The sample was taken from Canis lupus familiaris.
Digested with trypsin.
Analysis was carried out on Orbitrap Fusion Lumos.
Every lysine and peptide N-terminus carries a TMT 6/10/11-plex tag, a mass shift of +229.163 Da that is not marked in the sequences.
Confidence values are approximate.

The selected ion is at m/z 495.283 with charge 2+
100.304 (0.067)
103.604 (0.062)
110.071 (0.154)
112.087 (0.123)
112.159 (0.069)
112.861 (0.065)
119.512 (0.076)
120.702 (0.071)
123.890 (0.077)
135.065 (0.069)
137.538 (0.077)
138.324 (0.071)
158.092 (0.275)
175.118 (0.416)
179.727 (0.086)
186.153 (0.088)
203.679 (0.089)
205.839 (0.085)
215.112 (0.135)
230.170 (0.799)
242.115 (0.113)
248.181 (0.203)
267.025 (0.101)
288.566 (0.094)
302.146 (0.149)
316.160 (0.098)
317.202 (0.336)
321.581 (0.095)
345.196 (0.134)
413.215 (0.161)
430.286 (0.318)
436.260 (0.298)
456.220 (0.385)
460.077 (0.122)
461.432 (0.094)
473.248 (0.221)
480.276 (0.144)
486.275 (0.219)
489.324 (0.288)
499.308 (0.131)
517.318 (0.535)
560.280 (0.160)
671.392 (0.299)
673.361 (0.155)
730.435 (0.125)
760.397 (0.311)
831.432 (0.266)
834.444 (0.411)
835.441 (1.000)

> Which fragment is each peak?
230.170 is whole tag, 517.318 is b3, 175.118 is y1, 456.220 is y5-NH3, 317.202 is b1, 430.286 is b2, 671.392 is b5, 489.324 is a3, 158.092 is y1-NH3, 473.248 is y5, 486.275 is precursor-H2O++, 560.280 is y6, 673.361 is y7, 302.146 is y3-NH3, 215.112 is y2-NH3, 499.308 is b3-H2O, 112.087 is Imm-R-NH3, 242.115 is internal SPG

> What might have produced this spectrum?
* SLSPGSGR - 95%

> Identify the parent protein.
Ubiquitin conjugation factor E4 (A0A8C0SRF0), residues 636 to 643; the same sequence is also encoded elsewhere (other genes: 6).

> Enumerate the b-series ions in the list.
b1, b2, b3 and b5.